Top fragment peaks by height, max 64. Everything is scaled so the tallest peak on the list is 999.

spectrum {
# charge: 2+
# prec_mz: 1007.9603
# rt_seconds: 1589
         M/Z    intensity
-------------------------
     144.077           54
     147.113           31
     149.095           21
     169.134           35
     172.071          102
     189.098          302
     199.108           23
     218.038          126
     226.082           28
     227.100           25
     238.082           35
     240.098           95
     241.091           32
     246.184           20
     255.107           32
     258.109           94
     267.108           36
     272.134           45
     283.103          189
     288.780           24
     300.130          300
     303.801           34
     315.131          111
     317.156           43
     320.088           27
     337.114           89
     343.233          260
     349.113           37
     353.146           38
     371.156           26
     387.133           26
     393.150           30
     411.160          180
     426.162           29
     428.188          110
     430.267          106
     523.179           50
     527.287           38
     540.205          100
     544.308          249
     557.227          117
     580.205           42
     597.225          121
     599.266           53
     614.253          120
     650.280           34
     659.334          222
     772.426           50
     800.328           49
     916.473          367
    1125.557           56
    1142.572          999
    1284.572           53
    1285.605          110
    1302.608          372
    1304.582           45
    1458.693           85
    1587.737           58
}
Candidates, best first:
1) [Carbamidomethyl]-NQQEGVC[Carbamidomethyl]PEGSIDNSPVK 0.65
2) something unlisted 0.35
Precursor neutral mass: 2013.906 Da
Annotated peaks: y11+ 1142.572; y12+ 1302.608; y9+ 916.473; b2+ 300.130; y3+ 343.233; y5+ 544.308; y6+ 659.334; b2-NH3+ 283.103; b3-NH3+ 411.160; b5-NH3+ 597.225; b5+ 614.253; b4+ 557.227; int(QEG) 315.131; b3+ 428.188; y4+ 430.267; b1+ 172.071; b4-NH3+ 540.205; int(QE-H2O) 240.098; int(QE) 258.109; y14+ 1458.693; y15+ 1587.737; y11-NH3+ 1125.557; a1+ 144.077; y12-H2O+ 1284.572; int(PEGSID) 599.266; y7+ 772.426; a2+ 272.134; y5-NH3+ 527.287; y1+ 147.113; int(C[Carbamidomethyl]PE) 387.133; int(PEGS) 371.156; y2+ 246.184

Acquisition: The biological material was derived from Mus musculus. The study asks whether intra-articular senolytic treatment (UBX0101, a p53/MDM2 interaction inhibitor) changes oxidative post-translational modifications (advanced glycation and lipoxidation end products) and protein abundance in knee joint cartilage of young and aged mice with surgically induced osteoarthritis. Young (10 week) and aged (19 month) male mice received anterior cruciate ligament transection and then vehicle or UBX0101 injections, and cartilage proteins were analysed by label-free proteomics. Conditions of this sample: strain: C57BL/6; material: knee joint cartilage; health: osteoarthritis (anterior cruciate ligament transection). Protease: trypsin. Data were collected on Q Exactive HF.